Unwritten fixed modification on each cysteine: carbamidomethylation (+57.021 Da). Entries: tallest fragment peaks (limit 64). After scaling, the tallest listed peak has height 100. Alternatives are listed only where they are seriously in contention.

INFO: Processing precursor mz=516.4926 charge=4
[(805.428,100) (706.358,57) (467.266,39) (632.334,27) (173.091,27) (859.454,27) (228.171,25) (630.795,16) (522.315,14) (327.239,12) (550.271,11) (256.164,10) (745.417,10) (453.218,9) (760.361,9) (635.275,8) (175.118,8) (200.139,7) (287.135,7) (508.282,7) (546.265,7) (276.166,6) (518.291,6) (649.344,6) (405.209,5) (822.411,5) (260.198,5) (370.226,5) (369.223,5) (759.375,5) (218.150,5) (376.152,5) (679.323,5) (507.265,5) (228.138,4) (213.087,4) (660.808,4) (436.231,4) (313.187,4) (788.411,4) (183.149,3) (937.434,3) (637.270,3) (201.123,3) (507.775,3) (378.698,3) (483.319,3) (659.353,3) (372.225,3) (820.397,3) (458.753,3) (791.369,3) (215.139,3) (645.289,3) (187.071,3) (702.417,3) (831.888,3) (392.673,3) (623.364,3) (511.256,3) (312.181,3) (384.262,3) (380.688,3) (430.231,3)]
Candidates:
1. SFREDAPPEDKELDSEAK 0.90
Mods: none
Theoretical neutral mass: 2061.9491 Da
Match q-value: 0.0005
From protein: Phosphatidate cytidylyltransferase (Cds2, A0A8C2MVR9)
Location: 8-25
Peak assignments: {"y2-H2O": 200.139, "y2-NH3": 201.123, "y2": 218.150, "y12+++": 453.218, "y11++": 630.795, "b5": 635.275, "y12++": 679.323, "y7": 791.369}
Another precursor seems to contribute: VKVGVNGFGR, charge 2, m/z 516.80; its peaks: y1 175.118, b2 228.171, b3 327.239, y5 550.271, y7 706.358, y8 805.428

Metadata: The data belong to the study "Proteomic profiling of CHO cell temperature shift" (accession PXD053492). The specimen is from Cricetulus griseus. The sample: strain: CHO-K1 (monoclonal antibody producing); material: cells; medium: SFM-II; treatment: temperature shift to 31 °C. Digestion of the proteins employed trypsin. The measurements used Orbitrap Eclipse as the mass spectrometer and HCD for fragmentation.